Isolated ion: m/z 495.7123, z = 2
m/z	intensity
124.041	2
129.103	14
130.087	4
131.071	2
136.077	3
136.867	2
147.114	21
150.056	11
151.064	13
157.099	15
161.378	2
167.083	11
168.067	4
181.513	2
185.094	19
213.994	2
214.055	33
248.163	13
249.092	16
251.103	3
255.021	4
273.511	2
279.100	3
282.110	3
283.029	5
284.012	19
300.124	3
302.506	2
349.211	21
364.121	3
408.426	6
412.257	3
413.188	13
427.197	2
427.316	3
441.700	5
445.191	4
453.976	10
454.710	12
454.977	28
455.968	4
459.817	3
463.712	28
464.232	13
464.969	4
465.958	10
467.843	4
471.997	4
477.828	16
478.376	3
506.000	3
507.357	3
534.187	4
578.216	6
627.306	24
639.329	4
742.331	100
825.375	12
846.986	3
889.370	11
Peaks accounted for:
129.103,y1-H2O+
130.087,y1-NH3+
136.077,Imm-Y
147.114,y1+
185.094,b2-CH4SO+
248.163,y2+
249.092,b2+
300.124,b3-CH4SO+
349.211,y3+
364.121,b3+
413.188,y7-CH4SO++
445.191,y7++
463.712,precursor-CH4SO++
578.216,b5-CH4SO+
627.306,y5+
742.331,y6+
825.375,y7-CH4SO+
889.370,y7+
Putative peptide: TM(ox)DYDTTK [0.99]
PTMs: oxidation on M2
Elemental formula: C40H63N9O18S
Precursor mass error: +8.9 ppm
Protein: BMP/retinoic acid-inducible neural-specific protein 3 (BRINP3, Q76B58)
Location: 756-763

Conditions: Sample source (organism): Homo sapiens. These are HCD spectra.